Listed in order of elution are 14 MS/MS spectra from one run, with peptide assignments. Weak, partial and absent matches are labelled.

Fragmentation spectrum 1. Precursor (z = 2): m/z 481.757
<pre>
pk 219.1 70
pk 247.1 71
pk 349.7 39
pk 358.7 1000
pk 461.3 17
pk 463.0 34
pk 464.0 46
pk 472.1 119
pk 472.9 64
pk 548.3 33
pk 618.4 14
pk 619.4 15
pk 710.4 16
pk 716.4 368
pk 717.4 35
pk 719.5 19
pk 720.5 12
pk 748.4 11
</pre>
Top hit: FVPASGAASR
Reliability: 85%
Fragment assignments:
548.3: y6
716.4: y8
358.7: y8²⁺
247.1: b2
349.7: y8-H2O²⁺
219.1: a2
717.4: y8 13C

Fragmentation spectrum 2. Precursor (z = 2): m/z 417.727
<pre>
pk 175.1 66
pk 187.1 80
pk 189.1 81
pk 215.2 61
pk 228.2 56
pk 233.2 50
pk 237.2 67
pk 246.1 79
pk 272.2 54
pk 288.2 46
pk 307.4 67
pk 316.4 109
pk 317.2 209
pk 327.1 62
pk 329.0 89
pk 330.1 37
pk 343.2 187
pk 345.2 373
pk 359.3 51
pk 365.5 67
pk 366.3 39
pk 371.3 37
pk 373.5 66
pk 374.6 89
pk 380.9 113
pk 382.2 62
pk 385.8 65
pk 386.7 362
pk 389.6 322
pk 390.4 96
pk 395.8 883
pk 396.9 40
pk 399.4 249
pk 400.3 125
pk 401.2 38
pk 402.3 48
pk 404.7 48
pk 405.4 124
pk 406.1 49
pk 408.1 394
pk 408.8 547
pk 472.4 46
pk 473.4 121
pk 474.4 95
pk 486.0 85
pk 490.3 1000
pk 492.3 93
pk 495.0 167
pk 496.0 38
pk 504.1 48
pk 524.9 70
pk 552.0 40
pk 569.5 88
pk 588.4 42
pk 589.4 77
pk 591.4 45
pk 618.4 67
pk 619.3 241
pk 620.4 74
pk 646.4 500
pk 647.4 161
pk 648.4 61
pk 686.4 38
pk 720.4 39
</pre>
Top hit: TSGVFAPR
Reliability: 90%
Fragment assignments:
175.1: y1
272.2: y2
343.2: y3
490.3: y4
589.4: y5
646.4: y6
189.1: b2
246.1: b3
345.2: b4
492.3: b5
228.2: b3-H2O
327.1: b4-H2O
317.2: a4
408.8: parent-H2O²⁺
647.4: y6 13C

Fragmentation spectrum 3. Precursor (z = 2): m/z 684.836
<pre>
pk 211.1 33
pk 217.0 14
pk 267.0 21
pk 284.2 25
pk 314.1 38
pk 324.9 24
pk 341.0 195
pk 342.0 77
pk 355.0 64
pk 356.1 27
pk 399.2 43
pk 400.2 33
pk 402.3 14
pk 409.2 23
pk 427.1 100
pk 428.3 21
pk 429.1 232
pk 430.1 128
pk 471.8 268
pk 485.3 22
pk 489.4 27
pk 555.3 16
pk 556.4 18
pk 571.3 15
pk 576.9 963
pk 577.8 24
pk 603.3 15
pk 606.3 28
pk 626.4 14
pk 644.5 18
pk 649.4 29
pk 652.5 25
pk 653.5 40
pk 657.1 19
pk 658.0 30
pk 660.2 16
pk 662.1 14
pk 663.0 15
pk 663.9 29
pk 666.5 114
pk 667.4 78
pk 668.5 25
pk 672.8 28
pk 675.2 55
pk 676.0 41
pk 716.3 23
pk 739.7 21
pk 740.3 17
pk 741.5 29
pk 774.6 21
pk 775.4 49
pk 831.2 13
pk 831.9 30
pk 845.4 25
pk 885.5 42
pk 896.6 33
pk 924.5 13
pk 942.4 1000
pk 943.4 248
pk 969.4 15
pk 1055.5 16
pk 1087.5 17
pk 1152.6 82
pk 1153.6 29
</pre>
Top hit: SEPIPESNDGPVK
Reliability: 95%
Fragment assignments:
400.2: y4
716.3: y7
845.4: y8
942.4: y9
471.8: y9²⁺
1152.6: y11
576.9: y11²⁺
314.1: b3
427.1: b4
740.3: b7
969.4: b9
409.2: b4-H2O
399.2: a4
428.3: b4 13C
943.4: y9 13C
1153.6: y11 13C

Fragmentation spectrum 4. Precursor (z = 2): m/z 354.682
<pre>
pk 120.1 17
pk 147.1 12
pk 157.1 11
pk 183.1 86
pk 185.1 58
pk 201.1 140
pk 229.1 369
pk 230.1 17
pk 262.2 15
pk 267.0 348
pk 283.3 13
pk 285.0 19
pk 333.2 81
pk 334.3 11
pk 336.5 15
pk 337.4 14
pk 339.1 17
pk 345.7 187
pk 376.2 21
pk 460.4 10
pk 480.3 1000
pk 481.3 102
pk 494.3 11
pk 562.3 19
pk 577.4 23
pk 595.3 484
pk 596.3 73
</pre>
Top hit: none found

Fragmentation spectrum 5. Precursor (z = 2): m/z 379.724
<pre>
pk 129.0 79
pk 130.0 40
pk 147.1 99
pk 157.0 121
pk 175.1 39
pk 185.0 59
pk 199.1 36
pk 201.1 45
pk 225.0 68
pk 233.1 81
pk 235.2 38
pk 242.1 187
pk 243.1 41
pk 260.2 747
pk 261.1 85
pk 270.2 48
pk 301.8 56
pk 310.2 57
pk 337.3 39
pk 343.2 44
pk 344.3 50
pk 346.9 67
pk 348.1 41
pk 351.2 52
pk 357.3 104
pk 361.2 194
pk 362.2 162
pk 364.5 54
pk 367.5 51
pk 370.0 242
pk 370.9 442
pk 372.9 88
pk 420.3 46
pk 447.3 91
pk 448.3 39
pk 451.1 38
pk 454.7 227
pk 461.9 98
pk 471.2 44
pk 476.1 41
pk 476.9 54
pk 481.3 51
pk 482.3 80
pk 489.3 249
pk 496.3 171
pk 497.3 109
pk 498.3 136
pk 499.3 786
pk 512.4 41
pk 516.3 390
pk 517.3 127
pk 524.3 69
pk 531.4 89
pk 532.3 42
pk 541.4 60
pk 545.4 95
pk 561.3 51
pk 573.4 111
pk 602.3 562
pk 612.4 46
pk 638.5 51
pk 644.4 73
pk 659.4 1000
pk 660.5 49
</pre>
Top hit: no reliable match

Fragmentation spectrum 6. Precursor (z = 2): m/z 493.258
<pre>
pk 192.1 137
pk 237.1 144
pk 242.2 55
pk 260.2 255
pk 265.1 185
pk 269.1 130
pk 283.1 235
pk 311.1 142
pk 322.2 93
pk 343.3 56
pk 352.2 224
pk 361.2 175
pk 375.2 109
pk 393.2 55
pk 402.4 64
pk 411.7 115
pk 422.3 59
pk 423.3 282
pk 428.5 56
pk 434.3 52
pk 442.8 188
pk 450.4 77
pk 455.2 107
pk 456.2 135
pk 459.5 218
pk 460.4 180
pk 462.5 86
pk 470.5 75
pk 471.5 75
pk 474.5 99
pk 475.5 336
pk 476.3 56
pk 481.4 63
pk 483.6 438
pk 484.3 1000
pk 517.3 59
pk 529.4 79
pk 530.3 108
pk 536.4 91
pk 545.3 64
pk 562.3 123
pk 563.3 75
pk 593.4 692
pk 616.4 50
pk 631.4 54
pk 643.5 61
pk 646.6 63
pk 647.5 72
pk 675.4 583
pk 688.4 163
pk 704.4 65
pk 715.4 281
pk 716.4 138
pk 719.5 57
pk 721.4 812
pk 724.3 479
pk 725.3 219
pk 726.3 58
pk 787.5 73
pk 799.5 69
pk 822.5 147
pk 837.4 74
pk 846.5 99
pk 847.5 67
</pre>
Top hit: YTQGLTFR
Reliability: 90%
Fragment assignments:
322.2: y2
423.3: y3
536.4: y4
593.4: y5
721.4: y6
361.2: y6²⁺
822.5: y7
265.1: b2
393.2: b3
563.3: b5
704.4: y6-NH3
375.2: b3-H2O
545.3: b5-H2O
237.1: a2
484.3: parent-H2O²⁺

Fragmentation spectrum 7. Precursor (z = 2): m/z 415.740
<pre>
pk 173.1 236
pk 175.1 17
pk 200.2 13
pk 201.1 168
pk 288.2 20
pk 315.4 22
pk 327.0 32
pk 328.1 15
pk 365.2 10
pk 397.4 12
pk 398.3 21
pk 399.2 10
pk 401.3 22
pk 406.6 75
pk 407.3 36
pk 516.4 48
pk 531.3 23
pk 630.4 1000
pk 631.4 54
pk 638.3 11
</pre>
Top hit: TVNDLLR
Reliability: 95%
Fragment assignments:
175.1: y1
288.2: y2
401.3: y3
516.4: y4
630.4: y5
201.1: b2
315.4: b3
638.3: b6-H2O
173.1: a2
631.4: y5 13C

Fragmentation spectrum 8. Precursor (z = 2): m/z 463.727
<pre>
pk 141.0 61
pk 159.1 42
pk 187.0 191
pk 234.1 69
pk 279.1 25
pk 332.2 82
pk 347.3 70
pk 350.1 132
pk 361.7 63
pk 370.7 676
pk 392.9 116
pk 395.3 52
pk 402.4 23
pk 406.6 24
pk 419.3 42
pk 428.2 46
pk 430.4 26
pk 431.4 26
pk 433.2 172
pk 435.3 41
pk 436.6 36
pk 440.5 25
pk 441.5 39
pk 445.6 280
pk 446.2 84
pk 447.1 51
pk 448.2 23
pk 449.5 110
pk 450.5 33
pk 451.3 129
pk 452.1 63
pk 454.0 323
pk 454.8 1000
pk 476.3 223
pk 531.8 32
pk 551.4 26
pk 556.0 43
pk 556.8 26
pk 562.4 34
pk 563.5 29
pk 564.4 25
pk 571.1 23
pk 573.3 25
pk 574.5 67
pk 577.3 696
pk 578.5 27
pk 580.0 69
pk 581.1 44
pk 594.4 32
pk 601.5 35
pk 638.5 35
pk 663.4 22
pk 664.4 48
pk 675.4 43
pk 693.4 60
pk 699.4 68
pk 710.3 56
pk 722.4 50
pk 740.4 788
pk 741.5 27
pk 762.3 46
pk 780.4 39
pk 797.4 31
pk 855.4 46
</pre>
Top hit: ADYTLSEK
Reliability: 90%
Fragment assignments:
476.3: y4
577.3: y5
740.4: y6
370.7: y6²⁺
855.4: y7
187.0: b2
350.1: b3
451.3: b4
780.4: b7
722.4: y6-H2O
332.2: b3-H2O
433.2: b4-H2O
762.3: b7-H2O
159.1: a2
454.8: parent-H2O²⁺
578.5: y5 13C
741.5: y6 13C

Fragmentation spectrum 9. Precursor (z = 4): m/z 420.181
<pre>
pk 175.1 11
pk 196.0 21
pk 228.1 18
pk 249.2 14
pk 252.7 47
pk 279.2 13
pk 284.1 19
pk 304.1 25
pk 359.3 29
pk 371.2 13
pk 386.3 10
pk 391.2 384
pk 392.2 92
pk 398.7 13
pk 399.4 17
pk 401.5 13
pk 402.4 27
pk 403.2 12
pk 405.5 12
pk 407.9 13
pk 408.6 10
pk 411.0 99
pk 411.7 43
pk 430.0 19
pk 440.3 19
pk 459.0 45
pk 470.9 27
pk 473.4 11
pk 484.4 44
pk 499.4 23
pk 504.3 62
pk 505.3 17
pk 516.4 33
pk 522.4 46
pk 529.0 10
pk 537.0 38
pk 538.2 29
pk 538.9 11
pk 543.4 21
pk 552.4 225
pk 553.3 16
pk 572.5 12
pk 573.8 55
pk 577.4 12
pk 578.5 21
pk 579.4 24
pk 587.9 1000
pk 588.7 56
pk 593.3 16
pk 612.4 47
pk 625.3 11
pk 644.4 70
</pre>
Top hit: not identified

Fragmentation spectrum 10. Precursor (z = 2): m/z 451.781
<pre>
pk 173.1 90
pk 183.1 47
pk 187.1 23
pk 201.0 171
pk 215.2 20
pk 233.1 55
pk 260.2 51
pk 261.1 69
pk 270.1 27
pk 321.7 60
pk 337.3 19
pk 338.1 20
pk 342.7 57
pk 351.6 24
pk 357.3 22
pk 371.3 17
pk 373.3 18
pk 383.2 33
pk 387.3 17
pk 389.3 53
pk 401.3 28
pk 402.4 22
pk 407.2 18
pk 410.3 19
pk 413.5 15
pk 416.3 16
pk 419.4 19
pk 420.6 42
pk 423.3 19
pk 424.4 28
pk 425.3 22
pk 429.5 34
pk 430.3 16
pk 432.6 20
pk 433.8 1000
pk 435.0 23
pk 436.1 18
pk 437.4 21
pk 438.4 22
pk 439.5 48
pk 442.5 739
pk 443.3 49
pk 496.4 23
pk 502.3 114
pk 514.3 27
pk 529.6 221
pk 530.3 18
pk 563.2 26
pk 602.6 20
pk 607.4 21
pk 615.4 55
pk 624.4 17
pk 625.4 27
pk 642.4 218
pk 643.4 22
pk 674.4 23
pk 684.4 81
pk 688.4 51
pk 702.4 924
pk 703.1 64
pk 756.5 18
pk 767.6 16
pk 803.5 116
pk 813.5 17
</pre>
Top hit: SLSLELLK
Reliability: 90%
Fragment assignments:
502.3: y4
615.4: y5
702.4: y6
201.0: b2
401.3: b4
684.4: y6-H2O
183.1: b2-H2O
270.1: b3-H2O
383.2: b4-H2O
625.4: b6-H2O
173.1: a2
442.5: parent-H2O²⁺

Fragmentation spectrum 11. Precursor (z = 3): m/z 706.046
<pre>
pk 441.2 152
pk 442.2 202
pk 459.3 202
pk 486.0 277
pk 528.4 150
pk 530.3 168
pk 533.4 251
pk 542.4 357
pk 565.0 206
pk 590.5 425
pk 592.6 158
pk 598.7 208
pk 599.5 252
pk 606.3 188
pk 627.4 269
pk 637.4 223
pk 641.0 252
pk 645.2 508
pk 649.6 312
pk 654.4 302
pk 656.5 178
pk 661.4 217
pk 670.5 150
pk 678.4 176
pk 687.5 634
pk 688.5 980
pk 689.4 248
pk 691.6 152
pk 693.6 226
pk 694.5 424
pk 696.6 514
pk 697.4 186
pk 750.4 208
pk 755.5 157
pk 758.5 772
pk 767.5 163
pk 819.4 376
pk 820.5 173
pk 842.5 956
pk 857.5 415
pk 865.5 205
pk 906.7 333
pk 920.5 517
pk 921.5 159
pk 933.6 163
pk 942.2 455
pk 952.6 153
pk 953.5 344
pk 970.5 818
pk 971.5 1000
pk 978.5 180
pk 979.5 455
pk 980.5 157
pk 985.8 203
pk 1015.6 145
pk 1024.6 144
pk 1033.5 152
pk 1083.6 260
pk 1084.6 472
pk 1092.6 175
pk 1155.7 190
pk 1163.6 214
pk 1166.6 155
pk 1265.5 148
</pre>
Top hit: LDRNTTGVLLLTNDGDLASK
Reliability: 99%
Fragment assignments:
533.4: y5
590.5: y6
819.4: y8
920.5: y9
1033.5: y10
758.5: b7
857.5: b8
970.5: b9
486.0: b9²⁺
1083.6: b10
542.4: b10²⁺
649.6: b12²⁺
906.7: b17²⁺
942.2: b18²⁺
985.8: b19²⁺
952.6: b9-H2O
820.5: y8 13C
921.5: y9 13C

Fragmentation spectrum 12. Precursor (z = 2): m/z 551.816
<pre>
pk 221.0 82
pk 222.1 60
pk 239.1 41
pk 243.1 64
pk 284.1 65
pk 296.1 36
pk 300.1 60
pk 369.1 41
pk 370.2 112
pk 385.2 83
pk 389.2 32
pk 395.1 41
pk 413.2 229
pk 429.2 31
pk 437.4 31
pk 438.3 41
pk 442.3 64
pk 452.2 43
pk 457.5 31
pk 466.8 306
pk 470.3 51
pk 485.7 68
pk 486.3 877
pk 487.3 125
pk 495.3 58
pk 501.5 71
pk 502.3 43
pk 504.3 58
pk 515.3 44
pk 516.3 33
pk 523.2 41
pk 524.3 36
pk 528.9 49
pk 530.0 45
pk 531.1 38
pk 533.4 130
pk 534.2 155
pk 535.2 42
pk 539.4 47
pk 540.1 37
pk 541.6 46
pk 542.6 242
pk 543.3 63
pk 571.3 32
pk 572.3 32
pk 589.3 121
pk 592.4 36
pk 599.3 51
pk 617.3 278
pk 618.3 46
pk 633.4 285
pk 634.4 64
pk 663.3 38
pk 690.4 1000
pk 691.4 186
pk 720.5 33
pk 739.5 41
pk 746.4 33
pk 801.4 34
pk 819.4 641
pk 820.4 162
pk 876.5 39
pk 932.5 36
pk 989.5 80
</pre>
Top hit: LLDQFPTLR
Reliability: 65%
Fragment assignments:
389.2: y3
486.3: y4
633.4: y5
876.5: y7
989.5: y8
470.3: b4
617.3: b5
452.2: b4-H2O
599.3: b5-H2O
589.3: a5
542.6: parent-H2O²⁺
487.3: y4 13C
618.3: b5 13C
634.4: y5 13C

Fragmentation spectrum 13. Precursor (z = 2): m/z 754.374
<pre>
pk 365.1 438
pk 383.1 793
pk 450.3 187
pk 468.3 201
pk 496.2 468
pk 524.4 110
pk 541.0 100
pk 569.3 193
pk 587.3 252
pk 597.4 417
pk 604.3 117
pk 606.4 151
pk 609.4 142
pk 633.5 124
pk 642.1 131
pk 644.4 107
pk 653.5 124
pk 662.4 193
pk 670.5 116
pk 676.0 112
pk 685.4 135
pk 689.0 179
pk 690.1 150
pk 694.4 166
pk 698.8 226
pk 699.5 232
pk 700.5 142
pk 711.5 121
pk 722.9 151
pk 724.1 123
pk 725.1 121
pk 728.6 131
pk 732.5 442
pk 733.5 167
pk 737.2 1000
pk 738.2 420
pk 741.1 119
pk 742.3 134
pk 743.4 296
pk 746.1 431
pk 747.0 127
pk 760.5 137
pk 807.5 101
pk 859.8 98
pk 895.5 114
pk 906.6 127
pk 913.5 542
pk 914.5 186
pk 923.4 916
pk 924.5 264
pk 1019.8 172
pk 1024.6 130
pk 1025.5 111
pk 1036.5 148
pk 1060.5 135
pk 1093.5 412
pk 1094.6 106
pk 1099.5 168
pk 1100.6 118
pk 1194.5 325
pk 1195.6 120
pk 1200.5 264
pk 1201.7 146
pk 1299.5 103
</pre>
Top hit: unknown

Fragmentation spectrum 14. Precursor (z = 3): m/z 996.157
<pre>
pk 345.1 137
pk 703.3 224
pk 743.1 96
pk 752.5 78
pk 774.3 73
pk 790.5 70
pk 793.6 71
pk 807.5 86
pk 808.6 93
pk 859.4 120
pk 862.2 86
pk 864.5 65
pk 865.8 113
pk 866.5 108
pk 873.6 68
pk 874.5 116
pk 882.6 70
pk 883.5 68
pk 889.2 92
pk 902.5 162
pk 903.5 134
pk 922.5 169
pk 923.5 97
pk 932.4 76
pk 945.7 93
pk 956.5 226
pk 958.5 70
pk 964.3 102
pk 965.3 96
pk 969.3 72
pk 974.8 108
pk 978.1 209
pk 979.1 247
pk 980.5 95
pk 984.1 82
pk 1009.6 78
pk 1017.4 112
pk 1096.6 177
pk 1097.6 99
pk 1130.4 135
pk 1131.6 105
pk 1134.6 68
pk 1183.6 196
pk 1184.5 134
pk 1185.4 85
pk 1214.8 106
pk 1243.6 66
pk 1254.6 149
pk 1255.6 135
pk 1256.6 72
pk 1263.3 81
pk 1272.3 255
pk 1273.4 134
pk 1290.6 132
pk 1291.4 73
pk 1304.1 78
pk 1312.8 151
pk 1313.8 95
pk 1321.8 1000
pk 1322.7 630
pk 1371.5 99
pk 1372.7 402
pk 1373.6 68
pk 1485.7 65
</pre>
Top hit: unassigned

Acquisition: Peptides were generated by digestion with trypsin. Fragmentation by CID; spectra measured on LTQ Orbitrap Velos. The fragment scans are low resolution (about ±0.5 m/z).